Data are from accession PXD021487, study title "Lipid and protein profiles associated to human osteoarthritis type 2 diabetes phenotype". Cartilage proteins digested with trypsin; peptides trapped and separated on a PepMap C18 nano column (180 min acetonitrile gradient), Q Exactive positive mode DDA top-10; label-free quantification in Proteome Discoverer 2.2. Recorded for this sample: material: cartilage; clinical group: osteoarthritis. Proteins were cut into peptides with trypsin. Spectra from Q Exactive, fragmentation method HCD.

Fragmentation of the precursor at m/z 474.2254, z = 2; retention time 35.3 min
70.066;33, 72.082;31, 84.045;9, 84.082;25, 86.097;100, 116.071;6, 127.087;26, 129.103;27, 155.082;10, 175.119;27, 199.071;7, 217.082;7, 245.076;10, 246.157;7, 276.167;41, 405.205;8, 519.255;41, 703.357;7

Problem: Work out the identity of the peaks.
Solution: 175.119 (y_1 +R), 276.167 (y_2 +T), 405.205 (y_3 +E), 519.255 (y_4 +N), 245.076 (b_2 +ED), 217.082 (a_2), 84.045 (Imm-E-H2O), 86.097 (Imm-L/I)

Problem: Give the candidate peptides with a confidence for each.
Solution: EDALNETR
Estimated probability: 0.99
Also possible: -

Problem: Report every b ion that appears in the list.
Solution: b2.

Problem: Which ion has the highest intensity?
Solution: mz=86.097; ion=Imm-L/I; description=the immonium ion of leucine or isoleucine

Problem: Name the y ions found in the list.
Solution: y1, y2, y3 and y4.